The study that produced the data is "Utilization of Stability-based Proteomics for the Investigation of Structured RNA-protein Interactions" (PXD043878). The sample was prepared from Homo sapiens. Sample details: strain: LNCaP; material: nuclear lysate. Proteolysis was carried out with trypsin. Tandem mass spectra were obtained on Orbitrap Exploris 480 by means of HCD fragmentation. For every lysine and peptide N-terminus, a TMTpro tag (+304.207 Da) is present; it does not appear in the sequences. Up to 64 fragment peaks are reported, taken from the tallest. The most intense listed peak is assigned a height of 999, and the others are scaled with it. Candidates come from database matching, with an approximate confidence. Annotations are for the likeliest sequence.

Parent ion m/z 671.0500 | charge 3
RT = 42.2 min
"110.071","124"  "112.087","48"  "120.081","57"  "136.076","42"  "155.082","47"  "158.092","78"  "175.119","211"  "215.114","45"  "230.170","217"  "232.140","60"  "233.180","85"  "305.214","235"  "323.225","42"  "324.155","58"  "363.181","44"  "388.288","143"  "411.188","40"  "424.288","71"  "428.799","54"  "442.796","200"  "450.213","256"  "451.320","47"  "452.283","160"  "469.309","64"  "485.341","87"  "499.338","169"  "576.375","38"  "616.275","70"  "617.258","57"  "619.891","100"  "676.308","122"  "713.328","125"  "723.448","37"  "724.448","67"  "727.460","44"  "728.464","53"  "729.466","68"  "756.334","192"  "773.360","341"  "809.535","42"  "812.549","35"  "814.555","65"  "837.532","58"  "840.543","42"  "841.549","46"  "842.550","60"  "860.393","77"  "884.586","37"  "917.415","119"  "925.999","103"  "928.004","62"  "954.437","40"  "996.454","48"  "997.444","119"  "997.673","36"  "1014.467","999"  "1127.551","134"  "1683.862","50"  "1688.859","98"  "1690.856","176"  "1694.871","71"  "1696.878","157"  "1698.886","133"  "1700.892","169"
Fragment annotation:
- y1, 175.12
- y2, 232.14
- y3, 363.18
- y4, 450.21
- y6, 676.31
- y7, 773.36
- y8, 860.39
- y9, 917.42
- y10, 1014.47
- y11, 1127.55
- b1, 452.28
- b2, 884.59
- b2++, 442.80
- b3, 997.67
- b3++, 499.34
- b5++, 576.38
- b6++, 619.89
- y1-NH3, 158.09
- y2-NH3, 215.11
- y7-NH3, 756.33
- y10-H2O, 996.45
- y10-NH3, 997.44
- a1, 424.29
- internal PG, 155.08
- internal PPE, 324.16
- internal SPPE, 411.19
- immonium R-NH3, 112.09
- immonium F, 120.08
- intact tag, 305.21
First choice: FKIPGSPPESMGR
Certainty: 99%
Modifications: only the fixed ones | Formula: C78[13C]14H149N19[15N]4O24S | Calculated monoisotopic mass: 2010.1218 Da | Mass error: +3.2 ppm | Explained intensity: 59% | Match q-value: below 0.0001 | Protein's organism: Homo sapiens | Stretches of unproven order: P8-E9